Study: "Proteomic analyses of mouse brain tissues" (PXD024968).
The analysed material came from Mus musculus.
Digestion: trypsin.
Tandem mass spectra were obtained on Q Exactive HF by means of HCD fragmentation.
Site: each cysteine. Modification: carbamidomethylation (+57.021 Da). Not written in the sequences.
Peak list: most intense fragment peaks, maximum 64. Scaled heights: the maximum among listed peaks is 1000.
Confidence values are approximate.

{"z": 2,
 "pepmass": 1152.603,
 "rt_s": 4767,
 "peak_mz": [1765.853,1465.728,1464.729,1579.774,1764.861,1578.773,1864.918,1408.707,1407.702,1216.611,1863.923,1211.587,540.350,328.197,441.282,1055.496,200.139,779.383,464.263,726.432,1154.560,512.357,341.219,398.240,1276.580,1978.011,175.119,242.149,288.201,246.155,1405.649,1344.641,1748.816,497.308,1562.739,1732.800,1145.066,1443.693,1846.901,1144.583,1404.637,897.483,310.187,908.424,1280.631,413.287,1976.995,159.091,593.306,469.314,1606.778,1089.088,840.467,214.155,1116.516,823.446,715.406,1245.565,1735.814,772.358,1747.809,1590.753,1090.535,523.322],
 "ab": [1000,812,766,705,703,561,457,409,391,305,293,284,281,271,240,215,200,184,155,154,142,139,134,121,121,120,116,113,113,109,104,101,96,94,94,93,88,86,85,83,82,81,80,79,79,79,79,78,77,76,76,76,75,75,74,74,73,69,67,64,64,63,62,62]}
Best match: AKQIVWNGPVGVFEWEAFAR
Conf.: high
Molecular formula: C110H158N28O27; Monoisotopic mass: 2303.1851 Da; Backbone bonds with an ion: 16 of 19; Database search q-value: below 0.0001; From protein: Phosphoglycerate kinase 1 (Pgk1, P09411); Taxon: Mus musculus; Measured neutral mass: 2303.191 Da
Annotated peaks:
y1 +R 175.12
y2 +A 246.16
y4 +AF 464.26
y5 +E 593.31
y6 +W 779.38
y7 +E 908.42
y8 +F 1055.50
y9 +V 1154.56
y10 +G 1211.59
y12 +PV 1407.70
y13 +G 1464.73
y14 +N 1578.77
y15 +W 1764.86
y16 +V 1863.92
y17 +I 1977.00
b2 +AK 200.14
b3 +Q 328.20
b4 +I 441.28
b5 +V 540.35
b6 +W 726.43
b7 +N 840.47
b8 +G 897.48
y15-NH3 1747.81
y16-NH3 1846.90
b3-H2O 310.19
b5-NH3 523.32
b7-NH3 823.45
a4 413.29
a5 512.36
int(QI-CO) 214.16
int(QI) 242.15
int(QIV) 341.22
int(KQIV) 469.31
immonium W 159.09
y12 iso1 1408.71
y13 iso1 1465.73
y14 iso1 1579.77
y15-NH3 iso1 1748.82
y15 iso1 1765.85
y16 iso1 1864.92
y17 iso1 1978.01